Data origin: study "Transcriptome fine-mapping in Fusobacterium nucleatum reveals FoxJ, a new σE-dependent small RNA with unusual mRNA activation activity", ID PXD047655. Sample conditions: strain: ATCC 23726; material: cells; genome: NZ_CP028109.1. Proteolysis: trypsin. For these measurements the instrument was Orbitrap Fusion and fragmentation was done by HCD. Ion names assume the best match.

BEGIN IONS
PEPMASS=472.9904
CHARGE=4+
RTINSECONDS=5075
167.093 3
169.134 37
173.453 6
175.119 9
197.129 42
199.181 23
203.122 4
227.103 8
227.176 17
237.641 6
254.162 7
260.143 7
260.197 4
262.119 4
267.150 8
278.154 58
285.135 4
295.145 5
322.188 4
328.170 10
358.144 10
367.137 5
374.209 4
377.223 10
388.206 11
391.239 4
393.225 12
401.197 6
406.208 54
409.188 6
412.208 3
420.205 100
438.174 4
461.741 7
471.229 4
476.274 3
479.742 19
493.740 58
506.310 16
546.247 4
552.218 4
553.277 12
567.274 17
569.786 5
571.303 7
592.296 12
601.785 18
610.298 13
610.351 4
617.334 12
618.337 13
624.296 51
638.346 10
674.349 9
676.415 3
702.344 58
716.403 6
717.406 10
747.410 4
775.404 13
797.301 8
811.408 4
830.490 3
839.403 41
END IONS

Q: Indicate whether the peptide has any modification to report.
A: Yes, it has oxidation on M3.

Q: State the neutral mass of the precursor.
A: Subtract 1.00728 from the m/z and multiply the result by 4: 1887.932 Da.

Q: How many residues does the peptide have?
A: It contains 16 residues.

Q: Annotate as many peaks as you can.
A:
169.134 → internal PV-CO
197.129 → internal PV
237.641 → y4²⁺
254.162 → b2
260.143 → y2-H2O
262.119 → internal FN
267.150 → internal FF-CO
278.154 → y2
285.135 → internal HF
295.145 → internal FF
328.170 → internal PVM
377.223 → y3
401.197 → b3
409.188 → internal FFN
420.205 → b7²⁺
493.740 → b8²⁺
546.247 → internal HFFN
567.274 → b9²⁺
571.303 → b5
624.296 → b10²⁺
638.346 → b6-CH4SO
674.349 → a6
702.344 → b6
775.404 → b7-CH4SO
811.408 → a7
839.403 → b7

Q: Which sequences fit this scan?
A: RPM(ox)IGMHFFNPAPVMK, 0.99

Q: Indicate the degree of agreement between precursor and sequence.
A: Theory gives m/z 472.9900; the error is then +0.8 ppm.

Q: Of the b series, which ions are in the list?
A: b2, b3, b5, b6, b7, b8, b9 and b10.